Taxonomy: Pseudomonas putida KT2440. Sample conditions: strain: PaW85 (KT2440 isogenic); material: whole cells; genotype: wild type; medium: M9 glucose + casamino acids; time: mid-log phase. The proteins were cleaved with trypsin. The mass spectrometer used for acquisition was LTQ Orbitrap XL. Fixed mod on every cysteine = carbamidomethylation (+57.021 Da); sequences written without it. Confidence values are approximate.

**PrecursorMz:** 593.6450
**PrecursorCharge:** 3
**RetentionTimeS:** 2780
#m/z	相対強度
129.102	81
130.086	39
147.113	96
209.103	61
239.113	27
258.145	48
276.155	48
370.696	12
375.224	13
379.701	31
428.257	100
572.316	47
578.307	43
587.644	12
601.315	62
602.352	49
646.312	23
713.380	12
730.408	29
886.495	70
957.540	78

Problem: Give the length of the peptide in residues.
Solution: Peptide length = 17 residues.

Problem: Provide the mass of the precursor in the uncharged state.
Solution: 1777.913 Da = 3 × (m/z − 1.00728).

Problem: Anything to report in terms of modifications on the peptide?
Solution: Modified: yes (oxidation on M7).

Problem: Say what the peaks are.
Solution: 147.113 y1 +K, 276.155 y2 +E, 375.224 y3 +V, 602.352 y6 +GGI, 730.408 y7 +Q, 886.495 y9 +GV, 957.540 y10 +A, 601.315 y12++ +PM(ox), 239.113 b2 +HT, 578.307 b5 +KPN, 646.312 b13++, 129.102 y1-H2O, 130.086 y1-NH3, 258.145 y2-H2O, 713.380 y7-NH3, 587.644 p-H2O+++

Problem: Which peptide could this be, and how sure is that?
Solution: HTKPNPM(ox)AGVQGGIVEK
ID confidence: fairly high
Could also be: HTKPNPMSGVQGGIVEK (very low)
More than one peptide fits the precursor and some of the fragments.